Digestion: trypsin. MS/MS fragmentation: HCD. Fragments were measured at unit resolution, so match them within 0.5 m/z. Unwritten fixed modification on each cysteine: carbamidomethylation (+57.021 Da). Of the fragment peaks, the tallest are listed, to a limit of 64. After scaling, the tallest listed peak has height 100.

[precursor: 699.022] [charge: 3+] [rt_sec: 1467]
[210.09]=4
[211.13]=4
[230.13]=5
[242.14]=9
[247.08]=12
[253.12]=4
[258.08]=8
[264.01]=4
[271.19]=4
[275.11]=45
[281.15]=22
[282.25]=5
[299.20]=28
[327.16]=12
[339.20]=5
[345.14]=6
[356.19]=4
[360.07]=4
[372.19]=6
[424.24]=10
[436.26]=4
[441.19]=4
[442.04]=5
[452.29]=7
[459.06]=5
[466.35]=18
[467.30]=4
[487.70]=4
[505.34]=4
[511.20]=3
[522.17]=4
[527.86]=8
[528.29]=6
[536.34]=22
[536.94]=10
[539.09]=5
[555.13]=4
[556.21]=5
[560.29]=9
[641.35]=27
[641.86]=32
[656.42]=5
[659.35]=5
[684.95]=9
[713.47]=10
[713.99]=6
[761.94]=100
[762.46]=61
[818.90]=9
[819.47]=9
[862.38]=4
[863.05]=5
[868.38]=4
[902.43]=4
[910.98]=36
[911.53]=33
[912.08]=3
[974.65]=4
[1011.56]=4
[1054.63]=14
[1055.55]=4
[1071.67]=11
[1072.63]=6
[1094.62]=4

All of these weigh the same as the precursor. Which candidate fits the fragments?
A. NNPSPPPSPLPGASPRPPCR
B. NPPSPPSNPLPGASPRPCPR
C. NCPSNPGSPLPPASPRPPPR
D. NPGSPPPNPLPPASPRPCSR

C, NCPSNPGSPLPPASPRPPPR.

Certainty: 0.99
Labelled peaks:
761.94 → y15²⁺
275.11 → b2
910.98 → y18²⁺
641.86 → y12²⁺
536.34 → y10²⁺
466.35 → y4
1054.63 → y10-NH3
247.08 → a2
1071.67 → y10
713.47 → y14²⁺
818.90 → y16²⁺
684.95 → y13²⁺
258.08 → b2-NH3
372.19 → b3
1072.63 → y10 isotope
556.21 → b5-NH3
1055.55 → y10-NH3 isotope
467.30 → y4 isotope
441.19 → b4-H2O
974.65 → y9